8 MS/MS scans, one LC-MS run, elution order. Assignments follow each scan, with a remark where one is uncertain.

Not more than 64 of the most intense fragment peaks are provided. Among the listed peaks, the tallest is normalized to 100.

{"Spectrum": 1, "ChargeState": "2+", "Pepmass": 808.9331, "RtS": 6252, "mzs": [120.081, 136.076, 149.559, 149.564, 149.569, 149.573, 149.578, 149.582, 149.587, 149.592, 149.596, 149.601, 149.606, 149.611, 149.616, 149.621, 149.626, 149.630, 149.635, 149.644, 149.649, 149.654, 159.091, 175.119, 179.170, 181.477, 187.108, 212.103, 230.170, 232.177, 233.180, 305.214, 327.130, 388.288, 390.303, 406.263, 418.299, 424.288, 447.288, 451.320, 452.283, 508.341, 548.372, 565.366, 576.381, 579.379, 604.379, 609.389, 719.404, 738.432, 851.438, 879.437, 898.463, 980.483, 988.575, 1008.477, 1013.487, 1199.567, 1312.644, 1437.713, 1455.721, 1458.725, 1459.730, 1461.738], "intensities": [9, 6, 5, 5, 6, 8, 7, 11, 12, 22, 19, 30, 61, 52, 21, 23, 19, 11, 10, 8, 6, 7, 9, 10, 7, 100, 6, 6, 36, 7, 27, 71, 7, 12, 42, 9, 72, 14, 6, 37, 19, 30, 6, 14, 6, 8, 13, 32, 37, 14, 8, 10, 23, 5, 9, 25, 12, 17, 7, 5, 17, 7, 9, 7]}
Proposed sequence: (+304.21)-LWDC(+57.02)ETGK(+304.21) (confident)
Matched intensity: 39%
Cleavages seen: 7 of 7
Neutral mass: 1615.852 Da
Order not fixed by the main ion series: none
Marked peaks: 418.299: b(1), 305.214: intact tag, 390.303: a(1), 719.404: b(3), 451.320: y(1), 609.389: y(3), 508.341: y(2), 1008.477: b(5), 898.463: y(5), 1199.567: y(7), 738.432: y(4), 604.379: b(2), 1013.487: y(6), 879.437: b(4), 159.091: Imm-W, 851.438: a(4), 576.381: a(2), 980.483: a(5)

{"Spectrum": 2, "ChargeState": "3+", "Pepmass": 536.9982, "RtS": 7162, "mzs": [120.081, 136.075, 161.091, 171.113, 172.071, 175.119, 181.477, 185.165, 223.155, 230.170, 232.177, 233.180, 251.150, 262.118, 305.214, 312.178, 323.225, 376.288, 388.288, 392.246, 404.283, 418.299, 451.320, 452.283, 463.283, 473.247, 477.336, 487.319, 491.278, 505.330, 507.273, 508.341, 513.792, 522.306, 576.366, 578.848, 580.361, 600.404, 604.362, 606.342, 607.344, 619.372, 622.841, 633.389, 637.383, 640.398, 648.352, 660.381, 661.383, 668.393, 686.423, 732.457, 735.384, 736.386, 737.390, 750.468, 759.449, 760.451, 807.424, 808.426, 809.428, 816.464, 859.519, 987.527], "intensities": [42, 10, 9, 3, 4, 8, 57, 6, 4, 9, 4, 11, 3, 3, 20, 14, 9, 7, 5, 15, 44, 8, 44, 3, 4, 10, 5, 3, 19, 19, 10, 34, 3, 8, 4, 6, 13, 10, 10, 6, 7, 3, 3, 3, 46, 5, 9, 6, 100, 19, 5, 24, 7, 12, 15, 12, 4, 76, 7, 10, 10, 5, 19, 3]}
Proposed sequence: (+304.21)-GELGVVLGEK(+304.21) (confident)
Matched intensity: 44%
Cleavages seen: 8 of 9
Neutral mass: 1607.973 Da
Order not fixed by the main ion series: G1-E2
Marked peaks: 661.383: b(4), 760.451: b(5), 637.383: y(3), 451.320: y(1), 732.457: y(4)-18, 305.214: intact tag, 491.278: b(2), 859.519: b(6), 580.361: y(2), 750.468: y(4), 604.362: b(3), 576.366: a(3), 463.283: a(2), 171.113: internal-LG, 633.389: a(4), 619.372: y(3)-18

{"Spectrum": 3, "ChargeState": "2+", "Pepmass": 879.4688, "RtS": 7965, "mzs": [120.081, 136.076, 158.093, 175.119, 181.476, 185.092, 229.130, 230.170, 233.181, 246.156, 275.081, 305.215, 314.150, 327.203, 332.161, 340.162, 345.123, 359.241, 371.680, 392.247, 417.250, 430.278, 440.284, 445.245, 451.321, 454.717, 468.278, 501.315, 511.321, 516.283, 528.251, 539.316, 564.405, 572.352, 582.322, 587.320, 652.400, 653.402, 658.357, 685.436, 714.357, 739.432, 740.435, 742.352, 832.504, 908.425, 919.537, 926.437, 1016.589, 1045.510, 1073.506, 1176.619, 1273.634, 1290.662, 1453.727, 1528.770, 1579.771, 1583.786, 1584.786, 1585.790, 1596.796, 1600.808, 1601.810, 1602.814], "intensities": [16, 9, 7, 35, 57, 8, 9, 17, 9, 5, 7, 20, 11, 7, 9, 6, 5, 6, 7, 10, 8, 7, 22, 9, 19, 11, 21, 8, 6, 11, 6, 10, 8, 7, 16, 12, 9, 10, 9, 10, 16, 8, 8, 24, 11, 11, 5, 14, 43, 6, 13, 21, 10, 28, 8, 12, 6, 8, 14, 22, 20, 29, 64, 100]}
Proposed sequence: (+304.21)-YNC(+57.02)PSFLAAALAR (confident)
Matched intensity: 47%
Cleavages seen: 12 of 12
Neutral mass: 1756.923 Da
Order not fixed by the main ion series: none
Marked peaks: 1016.589: y(10), 175.119: y(1), 1290.662: y(12), 742.352: b(3), 440.284: a(1), 468.278: b(1), 1176.619: y(11), 305.215: intact tag, 714.357: a(3), 582.322: b(2), 120.081: Imm-F, 926.437: b(5), 1073.506: b(6), 587.320: internal-PSFLAA, 908.425: b(5)-18, 516.283: internal-PSFLA, 314.150: internal-PSF-18, 832.504: y(8), 685.436: y(7), 1273.634: y(12)-17, 136.076: Imm-Y, 332.161: internal-PSF, 229.130: y(2)-17, 445.245: internal-PSFL, 501.315: y(5), 430.278: y(4), 572.352: y(6), 327.203: internal-LAAA, 158.093: y(1)-17, 359.241: y(3), 1045.510: a(6), 919.537: y(9), 246.156: y(2), 345.123: internal-C(+57.02)PS

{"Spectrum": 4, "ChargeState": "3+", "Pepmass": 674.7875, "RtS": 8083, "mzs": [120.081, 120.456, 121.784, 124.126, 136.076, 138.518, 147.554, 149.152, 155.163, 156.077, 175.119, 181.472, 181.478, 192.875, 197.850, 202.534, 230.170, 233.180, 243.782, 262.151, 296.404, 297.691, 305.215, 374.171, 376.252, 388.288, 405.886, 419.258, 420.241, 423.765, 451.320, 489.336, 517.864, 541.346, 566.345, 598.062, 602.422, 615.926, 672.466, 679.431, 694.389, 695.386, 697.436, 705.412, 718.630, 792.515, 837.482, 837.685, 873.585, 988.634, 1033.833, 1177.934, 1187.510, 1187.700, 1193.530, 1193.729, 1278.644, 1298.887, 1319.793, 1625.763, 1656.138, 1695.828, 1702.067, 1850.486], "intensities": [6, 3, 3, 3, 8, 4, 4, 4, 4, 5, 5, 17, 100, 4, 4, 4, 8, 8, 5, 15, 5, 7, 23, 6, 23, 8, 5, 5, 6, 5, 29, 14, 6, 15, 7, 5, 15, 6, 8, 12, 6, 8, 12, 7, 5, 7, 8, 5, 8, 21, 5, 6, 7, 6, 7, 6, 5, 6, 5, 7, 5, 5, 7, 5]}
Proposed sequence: (+304.21)-AIIK(+304.21)PVIIDK(+304.21) (confident)
Matched intensity: 29%
Cleavages seen: 8 of 9
Neutral mass: 2021.341 Da
Order not fixed by the main ion series: P5-V6
Marked peaks: 451.320: y(1), 305.215: intact tag, 376.252: b(1), 988.634: y(6), 602.422: b(3), 489.336: b(2), 679.431: y(3), 672.466: b(7)^2, 566.345: y(2), 792.515: y(4), 615.926: b(6)^2, 517.864: b(4)^2

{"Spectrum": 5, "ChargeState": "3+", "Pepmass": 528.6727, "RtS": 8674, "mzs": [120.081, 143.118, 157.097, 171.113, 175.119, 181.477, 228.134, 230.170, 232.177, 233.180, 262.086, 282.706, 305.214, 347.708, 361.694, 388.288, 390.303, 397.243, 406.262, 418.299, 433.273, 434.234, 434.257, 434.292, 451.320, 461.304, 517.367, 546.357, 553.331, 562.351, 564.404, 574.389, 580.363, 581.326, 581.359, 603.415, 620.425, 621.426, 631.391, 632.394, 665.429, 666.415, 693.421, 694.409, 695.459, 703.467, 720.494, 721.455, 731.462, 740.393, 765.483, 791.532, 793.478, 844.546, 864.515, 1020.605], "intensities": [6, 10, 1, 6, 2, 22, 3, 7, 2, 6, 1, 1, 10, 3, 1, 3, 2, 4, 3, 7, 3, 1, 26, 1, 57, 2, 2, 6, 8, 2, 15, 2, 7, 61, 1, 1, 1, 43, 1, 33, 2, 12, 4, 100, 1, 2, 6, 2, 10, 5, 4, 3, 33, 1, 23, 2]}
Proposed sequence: (+304.21)-EFLVAVGLK(+304.21) (confident)
Matched intensity: 75%
Cleavages seen: 8 of 8
Neutral mass: 1582.996 Da
Order not fixed by the main ion series: none
Marked peaks: 694.409: b(3), 581.326: b(2), 451.320: y(1), 621.426: y(3), 793.478: b(4), 434.257: b(1), 864.515: b(5), 564.404: y(2), 666.415: a(3), 305.214: intact tag, 143.118: internal-VA-28, 553.331: a(2), 171.113: internal-VA, 720.494: y(4), 120.081: Imm-F, 765.483: a(4), 228.134: internal-AVG, 406.262: a(1), 791.532: y(5), 703.467: y(4)-17, 1020.605: b(7), 157.097: internal-VG, 434.292: y(1)-17, 282.706: y(2)^2, 603.415: y(3)-18

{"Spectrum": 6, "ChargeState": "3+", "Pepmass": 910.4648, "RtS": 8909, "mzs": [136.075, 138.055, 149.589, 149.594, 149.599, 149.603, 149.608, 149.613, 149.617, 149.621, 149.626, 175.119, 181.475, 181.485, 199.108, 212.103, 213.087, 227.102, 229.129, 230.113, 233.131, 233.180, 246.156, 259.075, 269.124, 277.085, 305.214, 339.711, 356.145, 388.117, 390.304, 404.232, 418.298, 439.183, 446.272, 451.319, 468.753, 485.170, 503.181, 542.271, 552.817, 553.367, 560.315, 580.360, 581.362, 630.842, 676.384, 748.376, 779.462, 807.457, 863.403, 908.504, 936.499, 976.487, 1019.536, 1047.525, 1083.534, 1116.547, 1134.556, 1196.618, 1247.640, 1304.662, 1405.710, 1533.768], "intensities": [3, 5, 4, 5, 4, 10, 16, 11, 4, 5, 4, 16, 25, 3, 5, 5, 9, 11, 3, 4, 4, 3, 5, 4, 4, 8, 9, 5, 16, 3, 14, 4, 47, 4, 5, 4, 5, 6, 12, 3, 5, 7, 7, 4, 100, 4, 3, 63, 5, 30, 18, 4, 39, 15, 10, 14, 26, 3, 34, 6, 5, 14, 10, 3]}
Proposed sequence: (+304.21)-IYPEEM(+15.99)IQTGISAIDGMNSIAR (confident)
Matched intensity: 78%
Cleavages seen: 18 of 21
Neutral mass: 2728.373 Da
Order not fixed by the main ion series: P3-E4, G16-M17, S19-I20
Marked peaks: 581.362: b(2), 748.376: y(7), 418.298: b(1), 936.499: b(5), 1134.556: y(11), 807.457: b(4), 1083.534: b(6), 863.403: y(8), 175.119: y(1), 356.145: internal-PEE, 976.487: y(9), 1304.662: y(13), 390.304: a(1), 1047.525: y(10), 503.181: internal-PEEM(+15.99), 227.102: internal-PE, 1405.710: y(14), 1019.536: b(6)-64, 305.214: intact tag, 277.085: internal-EM(+15.99), 553.367: a(2), 560.315: y(5), 1196.618: b(7), 1247.640: y(12), 212.103: internal-QT-18, 246.156: y(2), 446.272: y(4), 779.462: a(4), 199.108: internal-PE-28, 908.504: a(5), 259.075: internal-EM(+15.99)-18, 230.113: internal-QT, 136.075: Imm-Y, 1533.768: y(15), 229.129: y(2)-17, 1116.547: y(11)-18

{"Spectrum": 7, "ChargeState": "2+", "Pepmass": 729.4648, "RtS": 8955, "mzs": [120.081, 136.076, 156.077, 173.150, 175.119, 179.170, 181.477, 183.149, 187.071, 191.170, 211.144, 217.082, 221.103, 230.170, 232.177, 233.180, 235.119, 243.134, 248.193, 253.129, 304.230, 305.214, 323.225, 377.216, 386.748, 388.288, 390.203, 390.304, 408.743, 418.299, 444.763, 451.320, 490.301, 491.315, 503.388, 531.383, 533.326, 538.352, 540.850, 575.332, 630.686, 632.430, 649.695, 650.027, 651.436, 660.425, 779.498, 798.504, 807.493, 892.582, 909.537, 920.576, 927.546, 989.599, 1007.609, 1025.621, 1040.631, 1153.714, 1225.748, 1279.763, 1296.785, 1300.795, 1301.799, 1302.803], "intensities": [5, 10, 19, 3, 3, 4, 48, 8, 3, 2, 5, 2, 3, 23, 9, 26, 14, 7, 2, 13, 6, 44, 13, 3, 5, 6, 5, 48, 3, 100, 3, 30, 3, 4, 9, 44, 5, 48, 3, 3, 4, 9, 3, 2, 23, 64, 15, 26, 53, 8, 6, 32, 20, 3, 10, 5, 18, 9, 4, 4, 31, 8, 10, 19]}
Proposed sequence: (+304.21)-LIEFLSK(+304.21) (likely) or (+304.21)-ILEFLSK(+304.21) (unlikely)
Neutral mass: 1456.915 Da
Marked peaks, assuming the first: 418.299: b(1), 660.425: b(3), 807.493: b(4), 538.352: y(2), 390.304: a(1), 531.383: b(2), 305.214: intact tag, 920.576: b(5), 451.320: y(1), 798.504: y(4), 651.436: y(3), 927.546: y(5), 1040.631: y(6), 779.498: a(4), 1007.609: b(6), 503.388: a(2), 632.430: a(3), 892.582: a(5), 243.134: internal-IE, 909.537: y(5)-18, 390.203: internal-IEF, 120.081: Imm-F, 989.599: b(6)-18

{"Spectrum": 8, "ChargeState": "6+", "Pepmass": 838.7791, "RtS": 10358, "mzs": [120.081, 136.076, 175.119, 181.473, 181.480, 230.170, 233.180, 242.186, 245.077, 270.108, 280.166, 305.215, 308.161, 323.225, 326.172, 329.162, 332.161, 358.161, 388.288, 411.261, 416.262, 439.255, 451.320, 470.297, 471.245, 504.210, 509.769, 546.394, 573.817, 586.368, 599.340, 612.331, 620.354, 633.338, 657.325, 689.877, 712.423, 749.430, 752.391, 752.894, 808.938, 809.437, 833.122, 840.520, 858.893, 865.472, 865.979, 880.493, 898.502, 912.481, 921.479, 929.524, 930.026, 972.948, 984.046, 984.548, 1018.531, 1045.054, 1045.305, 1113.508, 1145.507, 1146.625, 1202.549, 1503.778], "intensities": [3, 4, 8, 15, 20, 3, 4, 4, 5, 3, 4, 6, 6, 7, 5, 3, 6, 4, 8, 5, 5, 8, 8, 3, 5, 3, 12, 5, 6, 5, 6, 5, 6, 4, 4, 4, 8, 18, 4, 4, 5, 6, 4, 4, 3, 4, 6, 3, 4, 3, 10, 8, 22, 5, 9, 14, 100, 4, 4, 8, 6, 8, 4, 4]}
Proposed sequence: (+304.21)-GSYM(+15.99)EVEDNRSQVETEDLILK(+304.21)PGVVHVIDIDRGEEK(+304.21) (possible)
Neutral mass: 5026.631 Da
Marked peaks: 984.548: y(15)^2 isotope, 984.046: y(15)^2, 451.320: y(1), 1145.507: b(17)^2, 305.215: intact tag, 612.331: b(3), 972.948: b(14)^2, 136.076: Imm-Y, 898.502: y(13)-17^2, 689.877: y(9)^2, 633.338: y(8)^2, 858.893: b(12)^2

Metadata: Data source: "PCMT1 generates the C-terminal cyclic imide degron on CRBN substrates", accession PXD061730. Species in the dataset: Homo sapiens and Mus musculus. Sample conditions: run type: fraction series; material: hippocampus; tmt channels: wild type and Crbn knockout mice (4 each); fraction: 10. Enzyme: trypsin. Spectra were acquired by HCD fragmentation; the instrument was Orbitrap Eclipse.